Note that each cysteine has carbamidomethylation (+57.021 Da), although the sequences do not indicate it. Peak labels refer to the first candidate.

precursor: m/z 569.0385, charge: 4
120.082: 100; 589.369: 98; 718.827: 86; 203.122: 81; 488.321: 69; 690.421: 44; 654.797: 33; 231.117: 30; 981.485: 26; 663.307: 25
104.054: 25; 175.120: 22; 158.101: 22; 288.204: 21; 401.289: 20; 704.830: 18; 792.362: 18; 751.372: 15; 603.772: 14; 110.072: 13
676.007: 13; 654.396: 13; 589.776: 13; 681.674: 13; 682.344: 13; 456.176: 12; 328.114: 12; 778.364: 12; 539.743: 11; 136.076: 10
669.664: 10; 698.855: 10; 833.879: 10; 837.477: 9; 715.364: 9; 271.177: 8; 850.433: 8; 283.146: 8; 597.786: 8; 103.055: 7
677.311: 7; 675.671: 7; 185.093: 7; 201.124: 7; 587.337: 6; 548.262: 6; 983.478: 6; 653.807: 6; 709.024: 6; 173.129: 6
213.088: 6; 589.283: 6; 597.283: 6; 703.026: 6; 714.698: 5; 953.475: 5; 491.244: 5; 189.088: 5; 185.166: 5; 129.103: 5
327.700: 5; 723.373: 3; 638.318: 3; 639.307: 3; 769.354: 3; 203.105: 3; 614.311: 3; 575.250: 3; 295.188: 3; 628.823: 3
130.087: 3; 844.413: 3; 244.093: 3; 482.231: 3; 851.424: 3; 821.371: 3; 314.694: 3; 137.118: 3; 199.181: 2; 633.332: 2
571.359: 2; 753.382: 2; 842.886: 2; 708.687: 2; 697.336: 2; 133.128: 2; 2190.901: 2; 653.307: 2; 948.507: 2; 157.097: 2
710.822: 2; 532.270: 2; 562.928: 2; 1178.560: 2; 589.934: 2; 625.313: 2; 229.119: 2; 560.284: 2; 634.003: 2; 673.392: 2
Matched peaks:
- 120.08: F immonium
- 589.37: y5
- 718.83: b12^2
- 203.12: a2
- 488.32: y4
- 690.42: y6
- 654.80: b11^2
- 231.12: b2
- 981.49: b8
- 104.05: M immonium
- 175.12: y1
- 288.20: y2
- 401.29: y3
- 792.36: b13^2
- 110.07: H immonium
- 681.67: y17^3
- 456.18: internal PDDQ
- 328.11: internal PDD
- 833.88: b14-18^2
- 715.36: y12^2
- 271.18: y2-17
- 597.79: b10^2+i
- 185.09: internal PD-28
- 201.12: internal LS
- 587.34: b5
- 173.13: internal LS-28
- 213.09: internal PD
- 597.28: b10^2
- 714.70: y18^3
- 491.24: b8^2
- 189.09: internal TS
- 638.32: y11-17^2
- 203.11: internal TT
- 295.19: y5^2
- 844.41: b7
- 244.09: internal DQ
- 571.36: y5-18
- 842.89: b14^2
- 673.39: y6-17
Ranking:
1. MVLSRPCHPDDQFTTSILR, probability 99%
PTMs: only the fixed ones
Mass error: +6.9 ppm
Explained intensity: 69%
Organism: Homo sapiens
Precursor neutral mass: 2272.125 Da
Residues whose order the peaks leave open: L3-R5, P6-C7, P9-D10

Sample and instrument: The sample material stems from Homo sapiens. The sample: extract: whole proteome; method: triplex SILAC (light/medium/heavy), basic reversed-phase fractionation, Q Exactive; silac mix: light DMSO, medium lenalidomide 1 uM, heavy lenalidomide 10 uM; fraction: 15. The enzyme used for digestion was trypsin. Fragmentation: HCD.